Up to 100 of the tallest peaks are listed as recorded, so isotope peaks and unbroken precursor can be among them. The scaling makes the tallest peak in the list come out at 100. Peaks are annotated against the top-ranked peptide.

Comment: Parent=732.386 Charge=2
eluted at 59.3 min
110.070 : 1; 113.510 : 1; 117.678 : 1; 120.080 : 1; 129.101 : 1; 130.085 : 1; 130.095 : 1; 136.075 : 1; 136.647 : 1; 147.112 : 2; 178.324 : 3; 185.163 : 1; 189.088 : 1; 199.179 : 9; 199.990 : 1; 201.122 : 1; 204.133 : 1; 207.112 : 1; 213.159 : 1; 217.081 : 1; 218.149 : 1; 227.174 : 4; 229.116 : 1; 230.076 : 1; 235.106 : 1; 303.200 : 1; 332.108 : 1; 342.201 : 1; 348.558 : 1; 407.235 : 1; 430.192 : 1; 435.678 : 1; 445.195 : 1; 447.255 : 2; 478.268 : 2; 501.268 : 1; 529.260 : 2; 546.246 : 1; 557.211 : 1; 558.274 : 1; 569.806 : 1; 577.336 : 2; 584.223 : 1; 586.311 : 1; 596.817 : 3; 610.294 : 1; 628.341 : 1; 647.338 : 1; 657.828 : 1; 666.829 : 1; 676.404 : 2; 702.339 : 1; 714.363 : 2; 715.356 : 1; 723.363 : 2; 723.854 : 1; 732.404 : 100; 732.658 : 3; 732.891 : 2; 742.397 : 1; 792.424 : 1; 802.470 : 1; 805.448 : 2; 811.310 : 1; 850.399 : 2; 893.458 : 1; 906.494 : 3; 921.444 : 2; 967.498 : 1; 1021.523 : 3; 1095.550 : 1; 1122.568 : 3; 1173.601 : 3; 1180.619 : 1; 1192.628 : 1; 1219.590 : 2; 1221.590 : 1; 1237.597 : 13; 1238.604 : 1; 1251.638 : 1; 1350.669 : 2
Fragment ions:
147.11,y1 +K
407.24,y3 +M(ox)I
478.27,y4 +A
577.34,y5 +V
676.40,y6 +V
805.45,y7 +E
906.49,y8 +T
1021.52,y9 +D
1122.57,y10 +T
1237.60,y11 +D
1350.67,y12 +L
227.17,b2 +IL
342.20,b3 +D
558.27,b5 +TD
129.10,y1-H2O
130.09,y1-NH3
1173.60,y11-CH4SO
1219.59,y11-H2O
610.29,y11-H2O^2
666.83,y12-H2O^2
199.18,a2
189.09,int DT-CO
201.12,int LD-CO
217.08,int DT
229.12,int LD
332.11,int DTD
445.20,int LDTD
1238.60,y11+i
Matches:
1. ILDTDTEVVAM(ox)IK, 0.99
Explained intensity: 29%
Bond coverage: 11 of 12
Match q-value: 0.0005
Neutral mass: 1462.757 Da

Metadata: Organisms in this study: Yarrowia lipolytica and Rhodotorula toruloides. Sample details: strain: IFO0880; material: cells; method: label-free data-dependent acquisition, Orbitrap Fusion Lumos. Proteins were digested with trypsin. The peptide ions were fragmented by HCD.